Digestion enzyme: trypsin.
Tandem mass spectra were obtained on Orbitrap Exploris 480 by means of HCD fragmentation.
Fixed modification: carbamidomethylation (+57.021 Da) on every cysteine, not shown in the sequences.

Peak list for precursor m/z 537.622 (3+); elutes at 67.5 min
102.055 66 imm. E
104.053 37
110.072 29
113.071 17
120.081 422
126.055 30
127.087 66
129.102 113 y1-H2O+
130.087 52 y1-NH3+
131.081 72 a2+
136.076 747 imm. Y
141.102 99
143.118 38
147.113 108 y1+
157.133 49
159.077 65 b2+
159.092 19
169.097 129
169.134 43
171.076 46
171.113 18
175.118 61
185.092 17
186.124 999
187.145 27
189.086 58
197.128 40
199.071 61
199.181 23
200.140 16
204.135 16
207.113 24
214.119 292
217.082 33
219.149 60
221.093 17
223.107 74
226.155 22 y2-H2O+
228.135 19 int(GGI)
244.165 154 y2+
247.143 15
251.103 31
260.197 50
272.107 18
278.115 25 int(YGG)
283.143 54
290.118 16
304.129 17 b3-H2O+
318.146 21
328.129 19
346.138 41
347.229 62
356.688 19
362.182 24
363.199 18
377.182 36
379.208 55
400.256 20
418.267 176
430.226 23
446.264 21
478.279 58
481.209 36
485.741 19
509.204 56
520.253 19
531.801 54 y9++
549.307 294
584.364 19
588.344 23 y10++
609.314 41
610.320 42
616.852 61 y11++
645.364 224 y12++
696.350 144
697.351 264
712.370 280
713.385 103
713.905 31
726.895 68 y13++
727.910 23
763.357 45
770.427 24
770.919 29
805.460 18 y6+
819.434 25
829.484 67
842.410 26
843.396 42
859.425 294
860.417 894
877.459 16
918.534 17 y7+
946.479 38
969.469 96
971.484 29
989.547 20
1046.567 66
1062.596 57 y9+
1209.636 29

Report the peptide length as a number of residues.
Length: 15 residues.

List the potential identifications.
ASYGGIGSIIRYEPK - 99%
Another precursor seems to contribute: NVYSMVGFR [z=2] - y1+ 175.118, b2+ 214.119, b3+ 377.182, y3+ 379.208, y4+ 478.279, y5+ 609.314, y6+ 696.350